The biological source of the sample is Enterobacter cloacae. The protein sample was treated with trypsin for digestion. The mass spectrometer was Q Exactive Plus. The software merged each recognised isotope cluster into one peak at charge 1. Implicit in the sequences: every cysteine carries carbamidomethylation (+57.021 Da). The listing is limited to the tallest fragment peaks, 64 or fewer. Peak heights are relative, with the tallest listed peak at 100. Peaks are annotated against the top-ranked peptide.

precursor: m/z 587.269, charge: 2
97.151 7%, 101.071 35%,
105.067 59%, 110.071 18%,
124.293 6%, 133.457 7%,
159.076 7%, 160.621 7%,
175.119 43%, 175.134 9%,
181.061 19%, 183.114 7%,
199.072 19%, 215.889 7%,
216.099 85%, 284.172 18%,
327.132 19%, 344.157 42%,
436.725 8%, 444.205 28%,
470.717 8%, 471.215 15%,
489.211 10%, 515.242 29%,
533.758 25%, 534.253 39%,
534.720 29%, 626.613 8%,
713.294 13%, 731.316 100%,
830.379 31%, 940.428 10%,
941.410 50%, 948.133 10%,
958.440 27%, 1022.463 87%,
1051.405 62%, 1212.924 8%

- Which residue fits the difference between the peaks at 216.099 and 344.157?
  They sit 128.058 apart, and that matches glutamine (Q) (residue mass 128.059).

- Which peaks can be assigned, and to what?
  y_2 +HK 284.172
y_3 +C 444.205
y_4 +A 515.242
y_6 +TD 731.316
y_7 +V 830.379
y_8 +Q 958.440
b_2 +SQ 216.099
b_3 +Q 344.157
y_8-H2O 940.428
y_8-NH3 941.410
y_8-H2O(2+) 470.717
y_8-NH3(2+) 471.215
b_2-NH3 199.072
b_3-NH3 327.132
immonium Q 101.071
immonium H 110.071

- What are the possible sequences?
  - SQQVTDACHK (almost certain)

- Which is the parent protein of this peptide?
  Fumarate hydratase class I (DN595_14720, A0AB37VFY6), residues 466 to 475 (other genes whose proteins hold it: 20).

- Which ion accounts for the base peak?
  Ion: y_6. m/z: 731.316. Corresponds to the last 6 residues (TDACHK), charge 1+.

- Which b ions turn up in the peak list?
  b2 and b3.